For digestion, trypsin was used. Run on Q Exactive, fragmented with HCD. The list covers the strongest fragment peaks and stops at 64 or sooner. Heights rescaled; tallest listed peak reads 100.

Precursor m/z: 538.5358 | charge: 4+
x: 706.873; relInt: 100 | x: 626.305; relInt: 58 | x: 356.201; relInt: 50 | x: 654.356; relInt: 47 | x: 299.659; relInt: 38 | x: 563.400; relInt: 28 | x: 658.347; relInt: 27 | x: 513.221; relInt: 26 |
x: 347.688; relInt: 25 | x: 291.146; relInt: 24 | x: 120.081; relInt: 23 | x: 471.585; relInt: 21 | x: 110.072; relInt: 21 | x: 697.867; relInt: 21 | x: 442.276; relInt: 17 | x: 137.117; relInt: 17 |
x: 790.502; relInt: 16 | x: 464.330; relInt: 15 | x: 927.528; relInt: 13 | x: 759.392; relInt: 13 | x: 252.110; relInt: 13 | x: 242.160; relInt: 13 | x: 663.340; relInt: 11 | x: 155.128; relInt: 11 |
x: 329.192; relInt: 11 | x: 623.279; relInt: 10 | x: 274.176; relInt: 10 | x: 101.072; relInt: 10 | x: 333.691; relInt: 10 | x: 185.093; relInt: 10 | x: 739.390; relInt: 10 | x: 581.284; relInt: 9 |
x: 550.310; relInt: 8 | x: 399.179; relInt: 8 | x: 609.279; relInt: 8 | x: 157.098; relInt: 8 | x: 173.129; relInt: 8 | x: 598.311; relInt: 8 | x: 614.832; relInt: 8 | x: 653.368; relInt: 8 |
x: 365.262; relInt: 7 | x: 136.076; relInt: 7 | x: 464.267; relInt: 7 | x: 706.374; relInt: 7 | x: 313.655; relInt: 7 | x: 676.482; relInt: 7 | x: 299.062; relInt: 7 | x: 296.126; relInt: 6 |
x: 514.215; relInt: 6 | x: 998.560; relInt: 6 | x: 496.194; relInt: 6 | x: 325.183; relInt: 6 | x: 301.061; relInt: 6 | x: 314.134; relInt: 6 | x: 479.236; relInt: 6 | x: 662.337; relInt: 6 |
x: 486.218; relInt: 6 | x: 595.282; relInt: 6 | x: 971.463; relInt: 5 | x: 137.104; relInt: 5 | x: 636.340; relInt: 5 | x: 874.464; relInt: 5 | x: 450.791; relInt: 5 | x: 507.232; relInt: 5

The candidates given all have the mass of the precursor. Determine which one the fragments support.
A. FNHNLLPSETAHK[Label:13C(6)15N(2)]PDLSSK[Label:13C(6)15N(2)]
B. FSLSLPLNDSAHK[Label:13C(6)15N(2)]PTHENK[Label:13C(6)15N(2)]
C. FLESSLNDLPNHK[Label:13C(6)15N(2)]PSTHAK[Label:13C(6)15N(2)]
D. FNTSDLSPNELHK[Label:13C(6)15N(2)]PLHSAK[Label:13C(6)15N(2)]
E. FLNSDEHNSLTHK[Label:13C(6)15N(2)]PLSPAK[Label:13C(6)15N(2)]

FNHNLLPSETAHK[Label:13C(6)15N(2)]PDLSSK[Label:13C(6)15N(2)], option A. b and y ion matches: 18 for A, 1 for B, 2 for C, 1 for D and 1 for E.

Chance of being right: 99%
Peak identities: 110.072 = imm. H, 120.081 = imm. F, 137.117 = y_1-H2O, 155.128 = y_1, 157.098 = internal PS-CO, 185.093 = internal PS, 242.160 = y_2, 252.110 = internal NH, 274.176 = internal HK[Label:13C(6)15N(2)], 296.126 = internal PSE-H2O, 313.655 = b_5++, 314.134 = internal PSE, 329.192 = y_3, 399.179 = b_3, 442.276 = y_4, 464.267 = y_8++, 471.585 = y_13+++, 479.236 = internal NHNL, 486.218 = internal PSETA, 496.194 = b_4-NH3, 513.221 = b_4, 550.310 = y_10++, 598.311 = a_5, 609.279 = b_5-NH3, 614.832 = y_11++, 623.279 = internal PSETAH, 626.305 = b_5, 636.340 = y_6-H2O, 654.356 = y_6, 658.347 = y_12++, 697.867 = y_13-H2O++, 706.873 = y_13++, 739.390 = b_6, 927.528 = y_8, 998.560 = y_9